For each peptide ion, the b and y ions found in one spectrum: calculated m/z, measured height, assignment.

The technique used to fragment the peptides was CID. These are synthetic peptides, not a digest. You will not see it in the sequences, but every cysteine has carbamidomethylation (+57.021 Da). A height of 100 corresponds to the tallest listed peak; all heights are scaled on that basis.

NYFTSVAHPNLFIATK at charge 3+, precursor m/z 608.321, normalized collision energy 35
278.11	9	b_2
290.18	1	y_5(2+)
319.20	1	y_3
403.74	1	y_7(2+)
425.18	6	b_3
432.28	1	y_4
452.27	2	y_8(2+)
460.72	1	b_8(2+)
509.24	1	b_9(2+)
520.80	2	y_9(2+)
526.23	1	b_4
556.32	5	y_10(2+)
566.26	1	b_10(2+)
579.35	1	y_5
613.26	1	b_5
622.81	1	b_11(2+)
649.37	7	y_12(2+)
692.43	1	y_6
696.34	1	b_12(2+)
699.89	29	y_13(2+)
712.33	1	b_6
752.88	1	b_13(2+)
773.42	100	y_14(2+)
783.37	1	b_7
788.40	1	b_14(2+)
806.48	1	y_7
838.93	1	b_15(2+)
854.96	2	y_15(2+)
903.53	2	y_8
920.43	1	b_8
1040.59	1	y_9
1111.63	1	y_10
1131.52	1	b_10
1391.67	1	b_12

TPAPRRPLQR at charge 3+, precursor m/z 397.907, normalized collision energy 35
152.09	1	y_2(2+)
175.12	23	y_1
199.11	12	b_2
257.16	10	y_4(2+)
262.15	1	b_5(2+)
270.14	9	b_3
303.18	8	y_2
335.21	21	y_5(2+)
340.20	62	b_6(2+)
367.20	3	b_4
388.73	16	b_7(2+)
413.26	1	y_6(2+)
416.26	4	y_3
445.27	9	b_8(2+)
461.79	26	y_7(2+)
497.31	29	y_8(2+)
509.30	41	b_9(2+)
513.31	100	y_4
523.30	5	b_5
545.83	26	y_9(2+)
669.42	1	y_5
679.40	2	b_6
889.54	1	b_8

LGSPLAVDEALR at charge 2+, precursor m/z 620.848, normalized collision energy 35
175.12	1	y_1
258.14	4	b_3
288.20	3	y_2
355.20	2	b_4
359.24	3	y_3
468.28	8	b_5
488.28	9	y_4
492.28	100	y_9(2+)
535.80	40	y_10(2+)
539.32	11	b_6
564.31	3	y_11(2+)
603.31	44	y_5
638.39	8	b_7
702.38	28	y_6
753.41	3	b_8
773.42	29	y_7
882.46	2	b_9
886.50	6	y_8
953.49	2	b_10
983.55	16	y_9
1066.58	3	b_11
1070.58	2	y_10
1127.61	2	y_11

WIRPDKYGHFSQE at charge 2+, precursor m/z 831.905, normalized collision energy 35
276.12	2	y_2
300.17	3	b_2
352.65	1	y_6(2+)
363.15	5	y_3
398.73	1	b_6(2+)
434.19	1	y_7(2+)
456.27	34	b_3
480.26	1	b_7(2+)
498.23	2	y_8(2+)
508.77	1	b_8(2+)
510.22	6	y_4
553.32	4	b_4
577.30	17	b_9(2+)
604.27	2	y_10(2+)
647.28	17	y_5
650.83	78	b_10(2+)
668.35	96	b_5
682.32	17	y_11(2+)
694.35	35	b_11(2+)
704.30	36	y_6
738.87	7	y_12(2+)
758.38	100	b_12(2+)
796.45	29	b_6
867.36	14	y_7
959.51	18	b_7
995.46	63	y_8
1016.53	22	b_8
1110.49	4	y_9
1153.59	41	b_9
1207.54	36	y_10
1300.66	14	b_10
1363.64	5	y_11
1387.69	3	b_11
1476.72	1	y_12

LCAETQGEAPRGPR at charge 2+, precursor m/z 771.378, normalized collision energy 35
272.17	6	y_2
274.12	9	b_2
329.19	26	y_3
345.16	9	b_3
420.23	5	y_8(2+)
474.20	7	b_4
484.26	6	y_9(2+)
485.29	2	y_4
534.78	98	y_10(2+)
575.25	4	b_5
582.35	38	y_5
599.30	27	y_11(2+)
607.29	1	b_11(2+)
634.82	38	y_12(2+)
653.38	100	y_6
684.32	4	b_13(2+)
703.31	5	b_6
714.84	24	y_13(2+)
760.33	6	b_7
782.43	4	y_7
839.45	13	y_8
889.37	13	b_8
960.41	9	b_9
967.51	5	y_9
1057.46	1	b_10
1068.55	8	y_10
1197.60	2	y_11
1213.56	27	b_11
1268.63	3	y_12
1270.58	8	b_12
1367.64	7	b_13
1428.66	1	y_13

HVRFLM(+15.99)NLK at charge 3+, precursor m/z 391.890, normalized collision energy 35
119.07	1	b_2(2+)
147.11	21	y_1
187.62	1	y_3(2+)
197.12	8	b_3(2+)
237.13	12	b_2
260.20	6	y_2
261.14	6	y_4(2+)
270.66	2	b_4(2+)
317.68	6	y_5(2+)
327.20	7	b_5(2+)
374.24	29	y_3
393.24	1	b_3
400.72	15	b_6(2+)
457.74	93	b_7(2+)
469.27	27	y_7(2+)
514.28	58	b_8(2+)
518.80	100	y_8(2+)
521.28	13	y_4
540.30	11	b_4
634.36	3	y_5
653.39	3	b_5
781.43	1	y_6
800.42	3	b_6
914.47	4	b_7

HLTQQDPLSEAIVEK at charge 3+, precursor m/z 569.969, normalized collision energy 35
188.12	1	y_3(2+)
240.63	2	b_4(2+)
251.15	3	b_2
276.16	4	y_2
280.18	1	y_5(2+)
304.66	5	b_5(2+)
344.70	2	y_6(2+)
352.20	3	b_3
362.17	25	b_6(2+)
375.22	12	y_3
388.21	8	y_7(2+)
410.70	54	b_7(2+)
444.76	2	y_8(2+)
467.24	29	b_8(2+)
480.26	13	b_4
488.31	15	y_4
493.28	100	y_9(2+)
510.76	23	b_9(2+)
550.80	8	y_10(2+)
559.34	13	y_5
575.28	1	b_10(2+)
608.32	7	b_5
610.80	27	b_11(2+)
614.82	3	y_11(2+)
667.34	24	b_12(2+)
678.85	1	y_12(2+)
688.39	18	y_6
716.88	15	b_13(2+)
723.34	61	b_6
775.42	50	y_7
785.92	1	y_14(2+)
820.39	5	b_7
888.50	4	y_8
933.48	7	b_8
985.56	29	y_9
1020.51	1	b_9
1100.58	3	y_10
1149.55	1	b_10
1220.59	1	b_11
1228.64	1	y_11
1333.67	1	b_12